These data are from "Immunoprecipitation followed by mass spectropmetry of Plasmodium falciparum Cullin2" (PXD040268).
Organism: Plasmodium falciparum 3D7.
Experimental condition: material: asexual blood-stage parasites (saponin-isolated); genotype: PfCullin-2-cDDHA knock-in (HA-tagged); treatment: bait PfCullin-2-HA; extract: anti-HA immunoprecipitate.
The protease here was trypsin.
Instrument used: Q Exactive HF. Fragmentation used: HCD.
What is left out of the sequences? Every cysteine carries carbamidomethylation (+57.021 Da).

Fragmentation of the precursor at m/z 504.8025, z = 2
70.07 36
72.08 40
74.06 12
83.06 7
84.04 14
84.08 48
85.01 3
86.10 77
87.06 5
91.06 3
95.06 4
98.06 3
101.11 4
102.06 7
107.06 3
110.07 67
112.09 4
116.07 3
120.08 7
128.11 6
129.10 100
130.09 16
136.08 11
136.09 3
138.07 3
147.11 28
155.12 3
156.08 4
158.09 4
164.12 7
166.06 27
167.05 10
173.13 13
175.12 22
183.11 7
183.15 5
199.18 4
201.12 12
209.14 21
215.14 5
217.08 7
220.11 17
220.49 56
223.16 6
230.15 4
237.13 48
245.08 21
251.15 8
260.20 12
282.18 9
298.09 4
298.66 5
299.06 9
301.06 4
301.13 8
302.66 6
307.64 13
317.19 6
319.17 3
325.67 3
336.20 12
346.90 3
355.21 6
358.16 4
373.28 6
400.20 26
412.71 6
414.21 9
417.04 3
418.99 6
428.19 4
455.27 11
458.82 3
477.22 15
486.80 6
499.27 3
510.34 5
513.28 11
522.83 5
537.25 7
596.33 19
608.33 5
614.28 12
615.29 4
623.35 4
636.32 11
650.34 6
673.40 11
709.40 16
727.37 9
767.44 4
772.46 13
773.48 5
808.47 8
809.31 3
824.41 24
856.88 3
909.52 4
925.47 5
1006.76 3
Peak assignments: 147.11 (y1), 260.20 (y2), 373.28 (y3), 510.34 (y4), 673.40 (y5), 772.46 (y6), 909.52 (y7), 455.27 (y7(2+)), 237.13 (b2), 336.20 (b3), 499.27 (b4), 636.32 (b5), 129.10 (y1-H2O), 130.09 (y1-NH3), 209.14 (a2), 400.20 (int HVY), 414.21 (int YHI), 513.28 (int VYHI), 537.25 (int HVYH), 72.08 (immonium V), 84.08 (immonium K-NH3), 86.10 (immonium L/I), 101.11 (immonium K), 110.07 (immonium H), 136.08 (immonium Y)
ID: VHVYHILK [0.99]
Chemical formula: C49H77N13O10
Error: -1.2 ppm
Cleavages seen: 7 of 7
Source protein: Serine-repeat antigen protein 5 (SERA5, Q9TY95)